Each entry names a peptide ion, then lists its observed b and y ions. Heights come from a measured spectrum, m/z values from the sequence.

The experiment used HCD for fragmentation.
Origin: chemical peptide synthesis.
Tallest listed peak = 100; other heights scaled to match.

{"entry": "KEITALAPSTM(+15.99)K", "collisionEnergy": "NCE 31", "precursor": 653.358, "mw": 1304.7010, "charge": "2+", "mz_array": [147.113, 258.145, 294.148, 371.229, 395.196, 472.277, 482.228, 543.314, 579.281, 650.318, 656.398, 727.435, 763.402, 834.439, 911.520, 935.487, 1012.567, 1048.571, 1159.603, 1177.613], "intensity_array": [10, 22, 16, 43, 10, 12, 4, 22, 100, 53, 27, 35, 27, 22, 2, 35, 4, 27, 2, 16], "ann": ["y(1)", "b(2)", "y(2)", "b(3)", "y(3)", "b(4)", "y(4)", "b(5)", "y(5)", "y(6)", "b(6)", "b(7)", "y(7)", "y(8)", "b(9)", "y(9)", "b(10)", "y(10)", "b(11)", "y(11)"]}

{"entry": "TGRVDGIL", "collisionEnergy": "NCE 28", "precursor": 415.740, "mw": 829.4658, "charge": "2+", "mz_array": [132.102, 245.186, 293.651, 315.178, 414.246, 529.273, 586.294, 699.378, 729.425], "intensity_array": [66, 2, 1, 3, 2, 12, 91, 100, 2], "ann": ["y(1)", "y(2)", "b(6)^2", "b(3)", "b(4)", "b(5)", "b(6)", "b(7)", "y(7)"]}

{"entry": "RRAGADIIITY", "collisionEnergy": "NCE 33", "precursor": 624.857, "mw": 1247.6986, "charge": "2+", "mz_array": [182.081, 283.129, 313.210, 314.170, 370.712, 396.213, 427.254, 483.796, 512.305, 534.320, 622.381, 627.332, 740.416, 853.500, 966.584], "intensity_array": [11, 25, 1, 100, 33, 2, 79, 52, 14, 19, 2, 17, 8, 15, 6], "ann": ["y(1)", "y(2)", "b(2)", "b(6)^2", "b(7)^2", "y(3)", "b(8)^2", "b(9)^2", "b(5)", "b(10)^2", "y(5)", "b(6)", "b(7)", "b(8)", "b(9)"]}

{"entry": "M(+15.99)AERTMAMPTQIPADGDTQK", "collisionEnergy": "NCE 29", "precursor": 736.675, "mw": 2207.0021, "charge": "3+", "mz_array": [147.113, 376.219, 404.178, 416.196, 469.698, 472.738, 548.267, 568.748, 587.291, 605.271, 632.778, 635.817, 663.294, 689.320, 734.332, 736.856, 807.349, 831.384, 938.389, 944.468, 1072.527, 1136.490, 1264.548, 1270.627, 1377.632], "intensity_array": [3, 5, 3, 28, 10, 3, 8, 9, 2, 6, 11, 5, 20, 7, 12, 34, 2, 100, 55, 10, 4, 3, 11, 3, 7], "ann": ["y(1)", "y(3)", "b(7)^2", "y(8)^2", "b(8)^2", "y(9)^2", "y(5)", "b(10)^2", "y(11)^2", "b(5)", "b(11)^2", "y(12)^2", "y(6)", "b(12)^2", "y(7)", "y(14)^2", "b(7)", "y(8)", "b(8)", "y(9)", "y(10)", "b(10)", "b(11)", "y(12)", "b(12)"]}

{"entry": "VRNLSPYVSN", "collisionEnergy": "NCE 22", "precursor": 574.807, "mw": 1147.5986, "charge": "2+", "mz_array": [133.061, 220.093, 319.161, 334.198, 415.730, 465.264, 482.225, 483.304, 508.780, 570.336, 579.277, 666.309, 830.452, 929.520, 1016.552], "intensity_array": [49, 100, 13, 4, 9, 35, 2, 7, 33, 41, 32, 5, 34, 98, 30], "ann": ["y(1)", "y(2)", "y(3)", "b(6)^2", "b(7)^2", "b(8)^2", "y(4)", "b(4)", "b(9)^2", "b(5)", "y(5)", "y(6)", "b(7)", "b(8)", "b(9)"]}

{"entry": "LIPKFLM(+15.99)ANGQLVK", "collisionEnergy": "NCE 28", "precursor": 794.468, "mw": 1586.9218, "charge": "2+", "mz_array": [147.113, 227.175, 246.181, 359.265, 544.345, 632.858, 658.388, 671.881, 681.384, 729.425, 737.926, 876.461, 989.545, 1136.613, 1264.708, 1361.761], "intensity_array": [6, 3, 3, 1, 1, 2, 1, 1, 100, 3, 2, 2, 4, 8, 1, 6], "ann": ["y(1)", "b(2)", "y(2)", "y(3)", "y(5)", "y(11)^2", "y(6)", "b(12)^2", "y(12)^2", "y(7)", "y(13)^2", "y(8)", "y(9)", "y(10)", "y(11)", "y(12)"]}

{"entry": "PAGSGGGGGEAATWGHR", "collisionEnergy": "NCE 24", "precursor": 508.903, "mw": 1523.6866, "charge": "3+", "mz_array": [169.097, 175.119, 226.119, 278.143, 312.178, 313.151, 328.667, 364.185, 369.199, 399.704, 464.225, 492.736, 521.247, 541.237, 549.757, 555.279, 578.268, 598.258, 606.779, 650.295, 656.326, 675.795, 678.806, 714.324, 727.301, 798.338, 869.375, 927.443, 970.422], "intensity_array": [27, 6, 6, 7, 6, 7, 18, 7, 31, 7, 1, 1, 3, 1, 5, 36, 6, 10, 26, 13, 44, 3, 100, 59, 24, 24, 13, 3, 8], "ann": ["b(2)", "y(1)", "b(3)", "y(4)^2", "y(2)", "b(4)", "y(5)^2", "y(6)^2", "y(3)", "y(7)^2", "y(8)^2", "y(9)^2", "y(10)^2", "b(8)", "y(11)^2", "y(4)", "y(12)^2", "b(9)", "y(13)^2", "y(14)^2", "y(5)", "b(16)^2", "y(15)^2", "y(16)^2", "b(10)", "b(11)", "b(12)", "y(8)", "b(13)"]}

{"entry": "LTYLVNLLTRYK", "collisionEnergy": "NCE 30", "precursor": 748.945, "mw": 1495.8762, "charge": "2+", "mz_array": [147.113, 215.139, 310.176, 378.202, 466.277, 491.286, 503.806, 560.348, 567.325, 590.355, 641.880, 680.409, 692.403, 704.398, 793.493, 907.536, 1006.604, 1119.688, 1187.715, 1282.752], "intensity_array": [13, 20, 11, 37, 11, 20, 4, 13, 20, 4, 48, 33, 20, 4, 20, 100, 78, 28, 4, 26], "ann": ["y(1)", "b(2)", "y(2)", "b(3)", "y(3)", "b(4)", "y(8)^2", "y(9)^2", "y(4)", "b(5)", "y(10)^2", "y(5)", "y(11)^2", "b(6)", "y(6)", "y(7)", "y(8)", "y(9)", "b(10)", "y(10)"]}

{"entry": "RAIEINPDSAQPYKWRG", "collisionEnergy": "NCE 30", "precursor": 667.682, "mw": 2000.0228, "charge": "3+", "mz_array": [232.140, 341.230, 349.203, 403.719, 418.220, 455.243, 467.748, 470.272, 498.759, 546.315, 546.783, 583.356, 652.823, 697.399, 709.378, 806.431, 887.450, 909.479, 934.489, 996.511, 1005.526, 1067.548, 1092.558, 1195.607, 1304.638], "intensity_array": [2, 2, 2, 32, 10, 5, 2, 17, 10, 12, 20, 17, 15, 80, 10, 100, 5, 20, 15, 10, 7, 17, 10, 12, 2], "ann": ["y(2)", "b(3)", "b(6)^2", "y(6)^2", "y(3)", "b(8)^2", "y(7)^2", "b(4)", "b(9)^2", "y(4)", "y(9)^2", "b(5)", "y(11)^2", "b(6)", "y(5)", "y(6)", "y(15)^2", "b(8)", "y(7)", "b(9)", "y(8)", "b(10)", "y(9)", "b(11)", "y(11)"]}

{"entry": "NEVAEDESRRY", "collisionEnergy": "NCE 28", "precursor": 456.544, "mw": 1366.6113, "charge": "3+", "mz_array": [244.093, 291.161, 343.161, 355.683, 413.196, 477.717, 513.236, 562.770, 627.291], "intensity_array": [13, 4, 4, 8, 12, 17, 100, 89, 13], "ann": ["b(2)", "y(4)^2", "b(3)", "y(5)^2", "y(6)^2", "y(7)^2", "y(8)^2", "y(9)^2", "y(10)^2"]}

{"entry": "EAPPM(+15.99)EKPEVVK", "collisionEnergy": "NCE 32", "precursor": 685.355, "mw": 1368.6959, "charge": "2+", "mz_array": [147.113, 201.087, 246.181, 345.250, 488.263, 536.789, 571.345, 585.315, 620.834, 699.440, 828.483, 975.518, 1072.571, 1169.623], "intensity_array": [7, 4, 5, 2, 1, 12, 4, 100, 2, 2, 2, 1, 10, 3], "ann": ["y(1)", "b(2)", "y(2)", "y(3)", "y(8)^2", "y(9)^2", "y(5)", "y(10)^2", "y(11)^2", "y(6)", "y(7)", "y(8)", "y(9)", "y(10)"]}